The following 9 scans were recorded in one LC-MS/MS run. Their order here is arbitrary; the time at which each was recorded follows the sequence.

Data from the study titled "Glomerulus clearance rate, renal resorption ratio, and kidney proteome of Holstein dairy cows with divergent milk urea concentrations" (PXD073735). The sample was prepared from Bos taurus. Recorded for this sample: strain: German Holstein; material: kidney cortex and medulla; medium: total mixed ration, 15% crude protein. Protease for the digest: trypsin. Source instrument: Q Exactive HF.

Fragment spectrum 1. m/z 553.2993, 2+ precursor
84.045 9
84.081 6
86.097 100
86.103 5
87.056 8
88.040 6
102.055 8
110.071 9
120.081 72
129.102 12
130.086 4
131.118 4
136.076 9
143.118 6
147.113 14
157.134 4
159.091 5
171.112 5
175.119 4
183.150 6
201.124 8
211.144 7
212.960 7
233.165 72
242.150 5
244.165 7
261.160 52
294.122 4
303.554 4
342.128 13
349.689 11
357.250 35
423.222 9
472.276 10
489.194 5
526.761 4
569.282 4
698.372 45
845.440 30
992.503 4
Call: LFFPEDPIK
Conf.: very high
Other contenders: nothing close
Fragment assignments: y1 147.11, y3 357.25, y4 472.28, y6 698.37, y6++ 349.69, y7 845.44, y7++ 423.22, y8 992.50, b2 261.16, y1-H2O 129.10, y1-NH3 130.09, a2 233.17, int PI-CO 183.15, int PI 211.14, int PED 342.13, E-H2O immonium 84.05, K-NH3 immonium 84.08, L/I immonium 86.10, D immonium 88.04, E immonium 102.06, F immonium 120.08
RT: 63.2 min

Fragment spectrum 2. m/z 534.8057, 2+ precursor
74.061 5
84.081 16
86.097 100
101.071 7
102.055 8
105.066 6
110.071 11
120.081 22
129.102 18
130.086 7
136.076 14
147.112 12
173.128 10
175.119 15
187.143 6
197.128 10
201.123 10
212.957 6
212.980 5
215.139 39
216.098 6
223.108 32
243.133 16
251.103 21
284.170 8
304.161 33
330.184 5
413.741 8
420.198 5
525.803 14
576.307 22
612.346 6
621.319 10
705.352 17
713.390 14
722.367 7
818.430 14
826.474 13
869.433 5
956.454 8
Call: EILTNTLHK
Conf.: very high
Other contenders: nothing close
Fragment assignments: y1 147.11, y2 284.17, y5 612.35, y6 713.39, y7 826.47, y7++ 413.74, b2 243.13, y1-H2O 129.10, y1-NH3 130.09, a1 102.06, a2 215.14, precursor-H2O++ 525.80, int TN 216.10, T immonium 74.06, K-NH3 immonium 84.08, L/I immonium 86.10, H immonium 110.07
RT: 28.3 min

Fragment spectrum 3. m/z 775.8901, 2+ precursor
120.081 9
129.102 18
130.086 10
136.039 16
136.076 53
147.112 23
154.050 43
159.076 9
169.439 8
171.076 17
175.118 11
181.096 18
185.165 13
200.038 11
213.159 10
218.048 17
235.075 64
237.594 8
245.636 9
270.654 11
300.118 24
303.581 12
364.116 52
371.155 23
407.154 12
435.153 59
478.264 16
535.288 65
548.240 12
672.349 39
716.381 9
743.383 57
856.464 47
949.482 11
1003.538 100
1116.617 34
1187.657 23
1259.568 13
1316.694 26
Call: SM(+15.99)EAIFLAHGPSFK
Conf.: very high
Other contenders: nothing close
Fragment assignments: y1 147.11, y4 478.26, y5 535.29, y6 672.35, y7 743.38, y8 856.46, y9 1003.54, y10 1116.62, y11 1187.66, y12 1316.69, b2 235.08, b3 364.12, b4 435.15, b5 548.24, y1-H2O 129.10, y1-NH3 130.09, b2-CH4SO 171.08, b3-CH4SO 300.12, b4-CH4SO 371.16, F immonium 120.08
RT: 49.1 min

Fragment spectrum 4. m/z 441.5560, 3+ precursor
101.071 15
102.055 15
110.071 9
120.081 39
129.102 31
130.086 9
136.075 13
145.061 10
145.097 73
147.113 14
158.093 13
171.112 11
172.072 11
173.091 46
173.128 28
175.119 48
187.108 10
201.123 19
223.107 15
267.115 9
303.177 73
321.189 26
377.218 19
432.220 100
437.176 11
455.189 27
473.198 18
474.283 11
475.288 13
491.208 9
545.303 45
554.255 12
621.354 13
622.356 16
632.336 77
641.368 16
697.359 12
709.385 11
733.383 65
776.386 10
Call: TASGSSVTSLEGAR
Conf.: very high
Other contenders: nothing close
Fragment assignments: y1 175.12, y3 303.18, y4 432.22, y5 545.30, y6 632.34, y7 733.38, b2 173.09, b6 491.21, y1-NH3 158.09, b6-H2O 473.20, a2 145.10, int SG 145.06, int VT-CO 173.13, int SV 187.11, int VT 201.12, E immonium 102.06
RT: 25.5 min

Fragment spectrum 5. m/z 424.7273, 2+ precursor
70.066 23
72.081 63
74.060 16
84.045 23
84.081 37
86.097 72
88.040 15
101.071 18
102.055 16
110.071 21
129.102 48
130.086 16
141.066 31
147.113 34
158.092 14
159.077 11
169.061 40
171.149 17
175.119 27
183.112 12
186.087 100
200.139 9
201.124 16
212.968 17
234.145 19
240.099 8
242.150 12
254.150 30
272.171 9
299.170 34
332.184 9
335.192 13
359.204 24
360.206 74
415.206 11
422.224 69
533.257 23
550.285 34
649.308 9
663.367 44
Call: ANLQSTSK
Conf.: very high
Other contenders: nothing close
Fragment assignments: y1 147.11, y2 234.15, y3 335.19, y4 422.22, y5 550.29, y6 663.37, y6++ 332.18, b2 186.09, b3 299.17, y1-H2O 129.10, y1-NH3 130.09, y5-NH3 533.26, b2-NH3 169.06, a2 158.09, int LQ 242.15, T immonium 74.06, Q-NH3 immonium 84.05, K-NH3 immonium 84.08, L/I immonium 86.10, Q immonium 101.07
RT: 8.1 min

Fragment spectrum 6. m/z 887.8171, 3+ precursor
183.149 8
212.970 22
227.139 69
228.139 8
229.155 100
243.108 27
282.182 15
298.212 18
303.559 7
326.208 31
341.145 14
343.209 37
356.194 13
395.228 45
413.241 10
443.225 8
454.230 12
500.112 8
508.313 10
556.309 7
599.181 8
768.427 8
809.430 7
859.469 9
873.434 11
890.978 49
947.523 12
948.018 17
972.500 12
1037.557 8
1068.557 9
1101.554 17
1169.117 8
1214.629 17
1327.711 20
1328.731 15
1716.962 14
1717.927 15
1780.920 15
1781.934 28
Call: (+42.01)-ALVSINQLPENILLEVFM(+15.99)HVPAR
Conf.: very high
Other contenders: nothing close
Fragment assignments: y3 343.21, y7 873.43, y8 972.50, y9 1101.55, y10 1214.63, y11 1327.71, y15 1780.92, y15++ 890.98, y16++ 947.52, y18++ 1068.56, b2 227.14, b3 326.21, b4 413.24, b7 768.43, y9-CH4SO 1037.56, b4-H2O 395.23, b5-H2O 508.31, a3 298.21, int NQ 243.11, int PEN 341.15, int INQ 356.19, int SINQ 443.23, int LPEN 454.23, y16++ isotope 948.02, y15 isotope 1781.93
RT: 86.2 min

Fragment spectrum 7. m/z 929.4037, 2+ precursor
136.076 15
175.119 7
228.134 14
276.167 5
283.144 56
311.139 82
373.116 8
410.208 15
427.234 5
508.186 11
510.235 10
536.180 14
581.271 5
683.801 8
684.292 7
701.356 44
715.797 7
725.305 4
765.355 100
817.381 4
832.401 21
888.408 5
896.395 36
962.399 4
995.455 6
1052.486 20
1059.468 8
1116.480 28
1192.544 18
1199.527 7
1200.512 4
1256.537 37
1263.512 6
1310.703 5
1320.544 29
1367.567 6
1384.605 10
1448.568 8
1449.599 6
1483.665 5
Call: YFVQGM(+15.99)GYMPSASM(+15.99)TR
Conf.: very high
Other contenders: nothing close
Fragment assignments: y1 175.12, y2 276.17, y4 510.24, y5 581.27, y7 765.36, y8 896.40, y9 1059.47, y10 1116.48, y11 1263.51, y12 1320.54, b2 311.14, b3 410.21, b8 962.40, y7-CH4SO 701.36, y8-CH4SO 832.40, y9-CH4SO 995.46, y10-CH4SO 1052.49, y12-CH4SO 1256.54, y13-CH4SO 1384.61, y13-H2O++ 715.80, y14-CH4SO 1483.67, a2 283.14, int VQ 228.13, Y immonium 136.08
RT: 43.9 min

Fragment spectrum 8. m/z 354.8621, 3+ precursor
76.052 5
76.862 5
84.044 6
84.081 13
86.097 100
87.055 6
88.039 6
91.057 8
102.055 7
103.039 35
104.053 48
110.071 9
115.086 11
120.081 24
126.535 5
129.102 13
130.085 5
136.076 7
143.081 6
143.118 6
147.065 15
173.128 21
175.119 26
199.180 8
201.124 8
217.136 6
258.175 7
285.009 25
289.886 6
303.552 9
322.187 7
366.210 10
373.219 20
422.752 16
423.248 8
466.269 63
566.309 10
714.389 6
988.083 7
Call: MSISEALRR
Conf.: very high
Other contenders: nothing close
Fragment assignments: y1 175.12, y4++ 258.18, y6++ 366.21, y7++ 422.75, y8++ 466.27, y6-NH3 714.39, int SI-CO 173.13, int SI 201.12, E-H2O immonium 84.04, L/I immonium 86.10, E immonium 102.06, M immonium 104.05
RT: 35.8 min

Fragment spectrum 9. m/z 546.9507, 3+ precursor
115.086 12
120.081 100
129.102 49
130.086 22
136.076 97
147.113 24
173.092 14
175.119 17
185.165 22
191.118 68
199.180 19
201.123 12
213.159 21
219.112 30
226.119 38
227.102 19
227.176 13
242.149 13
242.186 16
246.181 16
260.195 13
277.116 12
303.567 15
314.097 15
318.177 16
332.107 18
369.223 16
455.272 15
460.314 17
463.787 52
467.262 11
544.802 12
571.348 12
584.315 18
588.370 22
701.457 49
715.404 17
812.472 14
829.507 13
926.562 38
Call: AFEDSYPQLQSIIK
Conf.: very high
Other contenders: nothing close
Fragment assignments: y1 147.11, y2 260.20, y4 460.31, y5 588.37, y6 701.46, y7 829.51, y8 926.56, y8++ 463.79, b2 219.11, y1-H2O 129.10, y1-NH3 130.09, y2-H2O 242.19, y5-NH3 571.35, y7-NH3 812.47, y8-NH3++ 455.27, a2 191.12, int II-CO 199.18, int SI 201.12, int PQ 226.12, int II 227.18, int QL 242.15, int FE 277.12, int EDS-H2O 314.10, int EDS 332.11, int PQLQ 467.26, F immonium 120.08, Y immonium 136.08
RT: 66.2 min